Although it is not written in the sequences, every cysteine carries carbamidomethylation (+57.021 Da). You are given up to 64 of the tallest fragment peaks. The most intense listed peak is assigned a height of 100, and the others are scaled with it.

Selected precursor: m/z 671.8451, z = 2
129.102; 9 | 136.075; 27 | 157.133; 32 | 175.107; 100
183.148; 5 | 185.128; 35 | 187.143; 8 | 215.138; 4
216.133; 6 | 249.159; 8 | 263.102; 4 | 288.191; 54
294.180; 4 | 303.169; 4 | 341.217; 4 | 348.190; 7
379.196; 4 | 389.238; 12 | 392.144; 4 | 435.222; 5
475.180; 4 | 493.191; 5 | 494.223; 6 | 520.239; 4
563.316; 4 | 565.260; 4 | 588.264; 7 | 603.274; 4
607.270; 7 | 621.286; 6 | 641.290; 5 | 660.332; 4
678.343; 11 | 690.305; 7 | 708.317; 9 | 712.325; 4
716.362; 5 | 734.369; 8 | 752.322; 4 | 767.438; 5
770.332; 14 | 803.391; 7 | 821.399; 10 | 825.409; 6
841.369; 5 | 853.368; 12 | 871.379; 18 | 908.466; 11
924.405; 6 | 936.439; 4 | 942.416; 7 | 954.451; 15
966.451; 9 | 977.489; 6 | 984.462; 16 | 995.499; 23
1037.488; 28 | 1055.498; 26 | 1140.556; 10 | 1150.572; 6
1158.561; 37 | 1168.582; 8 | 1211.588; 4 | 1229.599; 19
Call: no confident match
Measured neutral mass: 1341.676 Da

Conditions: organism=Mus musculus. The study asks how the Rac-GEF Tiam1 controls neutrophil adhesion, migration and effector responses. Proteins binding nucleotide-free GST-Rac1-G15A were pulled down from fMLP-stimulated wild type and Tiam1 knockout mouse neutrophils and identified by mass spectrometry. Experimental condition: material: neutrophils; treatment: fMLP; bait GST-Rac1-G15A; extract: GST-Rac1-G15A pull-down, high-pH reversed-phase fractions. Proteins were cut into peptides with trypsin. Fragmentation by HCD; spectra measured on Orbitrap Fusion Lumos.